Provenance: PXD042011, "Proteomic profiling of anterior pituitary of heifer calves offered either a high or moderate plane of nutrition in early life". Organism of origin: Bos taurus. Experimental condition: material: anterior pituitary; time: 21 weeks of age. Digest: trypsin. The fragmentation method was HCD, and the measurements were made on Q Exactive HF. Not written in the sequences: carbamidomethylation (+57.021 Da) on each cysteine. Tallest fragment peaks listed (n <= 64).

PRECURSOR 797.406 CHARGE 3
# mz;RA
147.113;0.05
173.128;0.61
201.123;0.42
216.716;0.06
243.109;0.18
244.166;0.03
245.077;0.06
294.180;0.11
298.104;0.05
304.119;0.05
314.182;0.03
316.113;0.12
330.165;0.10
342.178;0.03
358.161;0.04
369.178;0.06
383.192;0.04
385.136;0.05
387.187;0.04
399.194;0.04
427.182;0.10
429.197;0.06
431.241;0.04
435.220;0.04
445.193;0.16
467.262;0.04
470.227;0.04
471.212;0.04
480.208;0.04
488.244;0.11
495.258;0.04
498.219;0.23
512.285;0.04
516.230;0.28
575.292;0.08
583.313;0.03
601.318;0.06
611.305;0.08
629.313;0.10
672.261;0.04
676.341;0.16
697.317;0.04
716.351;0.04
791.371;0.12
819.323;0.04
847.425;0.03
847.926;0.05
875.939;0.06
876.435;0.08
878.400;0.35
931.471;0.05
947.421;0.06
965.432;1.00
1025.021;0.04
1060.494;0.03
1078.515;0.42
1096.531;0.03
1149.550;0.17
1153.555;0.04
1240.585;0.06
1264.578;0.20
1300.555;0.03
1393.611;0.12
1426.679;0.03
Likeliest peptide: GGQVGLQGPGLSVSGPQGHLESGSGK - 90%
PTMs: none
Elemental formula: C100H164N32O36
Calculated mass: 2389.1986 Da
Intensity explained: 19%
Bond coverage: 12 of 25
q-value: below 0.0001
Source protein: AHNAK nucleoprotein (AHNAK, A0A3Q1NE82)
Position in protein: 5380-5405
Species: Bos taurus
Stretches of unproven order: G1-Q3, P9-L11, S12-V13, P16-E21, S22-G25
What each peak is:
147.113 y1
435.220 y5
1096.531 y11
1153.555 y12
1240.585 y13
1426.679 y15
847.425 y18^2+
875.939 y19^2+
1025.021 y22^2+
243.109 b3
342.178 b4
399.194 b5
512.285 b6
1078.515 y11-H2O
931.471 y20-NH3^2+
495.258 b6-NH3
314.182 a4
847.926 y18^2+ isotope
876.435 y19^2+ isotope
Probable second peptide in the scan: SLEDALSSDTSGHFK (2+, m/z 797.37): b2 201.123, y2 294.180, b3 330.165, y3 431.241, b4 445.193, b5 516.230, y5 575.292, b6 629.313, y6 676.341, y7 791.371, y8 878.400, y9 965.432, y11 1149.550, y12 1264.578